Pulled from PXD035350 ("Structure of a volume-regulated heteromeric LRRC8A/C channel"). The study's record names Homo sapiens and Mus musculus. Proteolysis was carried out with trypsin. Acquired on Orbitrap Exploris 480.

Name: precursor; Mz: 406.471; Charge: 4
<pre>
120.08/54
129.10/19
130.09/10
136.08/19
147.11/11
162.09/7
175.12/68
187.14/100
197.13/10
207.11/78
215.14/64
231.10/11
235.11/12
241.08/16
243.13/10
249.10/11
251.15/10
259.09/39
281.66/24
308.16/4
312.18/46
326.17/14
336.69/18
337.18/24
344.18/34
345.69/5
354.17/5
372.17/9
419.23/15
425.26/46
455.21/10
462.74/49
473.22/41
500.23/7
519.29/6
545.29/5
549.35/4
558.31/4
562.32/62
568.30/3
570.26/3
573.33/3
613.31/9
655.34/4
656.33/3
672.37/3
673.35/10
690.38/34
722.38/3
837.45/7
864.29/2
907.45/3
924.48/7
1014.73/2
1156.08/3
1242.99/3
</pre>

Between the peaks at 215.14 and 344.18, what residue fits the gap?
Measured gap 129.04 versus residue mass 129.04: a match to glutamate (E).

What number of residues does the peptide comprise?
Its length is 13 residues.

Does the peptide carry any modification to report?
Nope.

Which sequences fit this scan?
- TIEEIISFQHLHR (confidence 99%)

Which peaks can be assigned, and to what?
ion	m/z
imm. F	120.08
y1	175.12
a2	187.14
b2-18	197.13
SF-28 internal	207.11
b2	215.14
EE-28 internal	231.10
SF internal	235.11
EE-18 internal	241.08
IE internal	243.13
HL internal	251.15
EE internal	259.09
y4^2	281.66
y2	312.18
b3-18	326.17
y5-17^2	337.18
b3	344.18
y5^2	345.69
IEE-18 internal	354.17
IEE internal	372.17
y6^2	419.23
y3	425.26
b4-18	455.21
y7^2	462.74
b4	473.22
SFQH internal	500.23
y8^2	519.29
y4-17	545.29
y4	562.32
b5-18	568.30
y5-17	673.35
y5	690.38
y6	837.45
y7-17	907.45
y7	924.48

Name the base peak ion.
Assignment for m/z 187.14: a2, i.e. the first 2 residues (TI), charge 1+, minus CO.

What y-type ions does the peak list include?
y1, y2, y3, y4, y5, y6, y7 and y8.

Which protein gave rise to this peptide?
Volume-regulated anion channel subunit LRRC8A (LRRC8A, Q8IWT6, Homo sapiens), residues 628 to 640; it is shared, with other genes numbering 1.

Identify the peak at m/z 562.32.
It is y4 at m/z 562.32: the last 4 residues (HLHR), charge 1+.